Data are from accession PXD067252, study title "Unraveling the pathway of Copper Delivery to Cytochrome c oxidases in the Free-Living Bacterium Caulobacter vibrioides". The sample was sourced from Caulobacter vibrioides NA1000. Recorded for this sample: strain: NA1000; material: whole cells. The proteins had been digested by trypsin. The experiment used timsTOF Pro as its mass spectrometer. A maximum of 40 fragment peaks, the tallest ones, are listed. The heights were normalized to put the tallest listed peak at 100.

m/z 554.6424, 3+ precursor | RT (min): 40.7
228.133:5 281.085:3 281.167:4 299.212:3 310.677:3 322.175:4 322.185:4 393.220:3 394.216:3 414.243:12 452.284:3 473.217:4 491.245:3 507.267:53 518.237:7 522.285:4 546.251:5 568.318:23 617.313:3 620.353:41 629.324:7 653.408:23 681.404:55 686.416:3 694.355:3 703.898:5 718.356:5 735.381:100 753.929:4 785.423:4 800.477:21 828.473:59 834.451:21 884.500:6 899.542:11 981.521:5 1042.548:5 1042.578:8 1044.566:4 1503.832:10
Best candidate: SAVRPGLFVDINAFR 0.99
PTMs: none | Chemical formula: C76H120N22O20 | Matched intensity: 82% | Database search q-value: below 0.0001 | Protein match: TonB-dependent receptor (CCNA_00138, A0A0H3C625) | Position in protein: 523-537 | Species: Caulobacter vibrioides | Order not shown by the fragments: S1-A2, V3-R4, P5-G6, F14-R15
Ions assigned: 228.133 [internal IN]; 310.677 [y5 2+]; 322.185 [y2]; 393.220 [y3]; 414.243 [b4]; 507.267 [y4]; 568.318 [b6]; 620.353 [y5]; 653.408 [a7]; 681.404 [b7]; 718.356 [y6-NH3]; 735.381 [y6]; 800.477 [a8]; 828.473 [b8]; 834.451 [y7]; 981.521 [y8]; 1042.578 [b10]; 1503.832 [y13]